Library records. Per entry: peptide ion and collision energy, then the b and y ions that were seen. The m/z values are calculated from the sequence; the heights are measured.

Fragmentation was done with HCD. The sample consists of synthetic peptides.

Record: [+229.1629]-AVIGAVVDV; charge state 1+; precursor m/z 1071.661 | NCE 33
233.11/0.01 [y2]
301.21/0.39 [b1]
332.18/0.02 [y3]
400.28/0.85 [b2]
513.36/0.59 [b3]
570.38/0.47 [b4]
641.42/1.00 [b5]
672.39/0.01 [y7]
740.49/0.75 [b6]
839.56/0.31 [b7]
954.58/0.33 [b8]

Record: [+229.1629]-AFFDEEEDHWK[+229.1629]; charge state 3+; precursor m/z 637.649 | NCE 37
301.21/0.14 [b1]
350.21/0.26 [y3++]
376.28/0.68 [y1]
407.72/0.08 [y4++]
448.28/0.17 [b2]
472.25/0.02 [y5++]
536.77/0.02 [y6++]
562.36/1.00 [y2]
595.34/0.13 [b3]
601.29/0.05 [y7++]
658.80/0.01 [y8++]
675.30/0.09 [b9++]
699.41/0.17 [y3]
710.37/0.45 [b4]
732.34/0.02 [y9++]
805.87/0.03 [y10++]
814.44/0.09 [y4]
839.41/0.29 [b5]
943.48/0.05 [y5]
968.46/0.20 [b6]
1072.53/0.02 [y6]
1097.50/0.10 [b7]
1201.57/0.01 [y7]
1212.53/0.47 [b8]
1316.60/0.02 [y8]
1349.58/0.02 [b9]

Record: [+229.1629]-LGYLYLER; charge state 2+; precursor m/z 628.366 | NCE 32
175.12/1.00 [y1]
304.16/0.04 [y2]
343.25/0.27 [b1]
400.28/0.08 [b2]
417.25/0.03 [y3]
563.34/0.21 [b3]
580.31/0.07 [y4]
676.42/0.49 [b4]
693.39/0.07 [y5]
839.49/0.68 [b5]
856.46/0.07 [y6]
913.48/0.52 [y7]
952.57/0.32 [b6]
1081.61/0.48 [b7]

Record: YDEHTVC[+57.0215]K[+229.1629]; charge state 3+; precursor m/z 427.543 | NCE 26
268.66/0.06 [y2++]
279.10/0.04 [b2]
323.63/0.05 [b5++]
376.28/0.38 [y1]
437.24/0.25 [y5++]
501.77/0.20 [y6++]
536.31/1.00 [y2]
559.28/0.94 [y7++]
635.37/0.27 [y3]
646.25/0.06 [b5]
736.42/0.31 [y4]
745.32/0.06 [b6]

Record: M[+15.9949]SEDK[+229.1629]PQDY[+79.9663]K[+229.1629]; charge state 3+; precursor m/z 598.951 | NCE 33
235.07/0.09 [b2]
364.12/0.05 [b3]
376.28/0.12 [y1]
418.70/0.11 [b5++]
431.70/0.03 [y4++]
479.14/0.03 [b4]
480.23/1.00 [y5++]
619.31/0.09 [y2]
658.85/0.19 [y6++]
716.37/0.14 [y7++]
734.33/0.17 [y3]
780.89/0.09 [y8++]
824.41/0.06 [y9++]
836.40/0.15 [b5]
959.44/0.23 [y5]